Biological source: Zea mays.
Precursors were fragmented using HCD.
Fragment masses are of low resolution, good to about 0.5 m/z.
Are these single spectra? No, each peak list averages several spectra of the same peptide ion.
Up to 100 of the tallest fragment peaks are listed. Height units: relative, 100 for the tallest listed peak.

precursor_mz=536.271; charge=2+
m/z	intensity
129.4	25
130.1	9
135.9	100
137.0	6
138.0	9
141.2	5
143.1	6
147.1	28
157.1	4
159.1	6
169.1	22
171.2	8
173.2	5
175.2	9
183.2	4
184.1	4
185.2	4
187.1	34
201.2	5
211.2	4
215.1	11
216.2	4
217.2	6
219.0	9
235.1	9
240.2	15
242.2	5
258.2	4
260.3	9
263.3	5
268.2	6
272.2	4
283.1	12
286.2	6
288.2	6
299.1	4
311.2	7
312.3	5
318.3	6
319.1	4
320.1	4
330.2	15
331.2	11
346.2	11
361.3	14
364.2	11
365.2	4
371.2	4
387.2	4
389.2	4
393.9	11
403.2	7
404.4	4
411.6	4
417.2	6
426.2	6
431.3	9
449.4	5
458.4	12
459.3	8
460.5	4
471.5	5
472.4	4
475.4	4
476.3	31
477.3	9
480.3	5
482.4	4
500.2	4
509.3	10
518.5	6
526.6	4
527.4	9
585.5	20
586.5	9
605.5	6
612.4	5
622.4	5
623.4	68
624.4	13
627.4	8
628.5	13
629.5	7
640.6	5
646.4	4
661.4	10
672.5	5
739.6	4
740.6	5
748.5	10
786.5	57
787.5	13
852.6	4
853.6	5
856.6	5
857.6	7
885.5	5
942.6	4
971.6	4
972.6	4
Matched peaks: 147.1: y1 +K, 260.3: y2 +I, 361.3: y3 +T, 476.3: y4 +D, 623.4: y5 +F, 786.5: y6 +Y, 393.9: y6^2, 885.5: y7 +V, 942.6: y8 +G, 187.1: b2 +EG, 286.2: b3 +V, 449.4: b4 +Y, 242.2: y2-18, 169.1: b2-18, 268.2: b3-18, 431.3: b4-18, 159.1: a2, 258.2: a3, 527.4: p-18^2, 135.9: imm. Y, 477.3: y4 13C, 624.4: y5 13C, 787.5: y6 13C
Interpretation: EGVYFDTIK
Certainty: very high, 99%
Could also be: none
Explained intensity: 47%; Cleavages seen: 8 of 8; Order taken from the database: none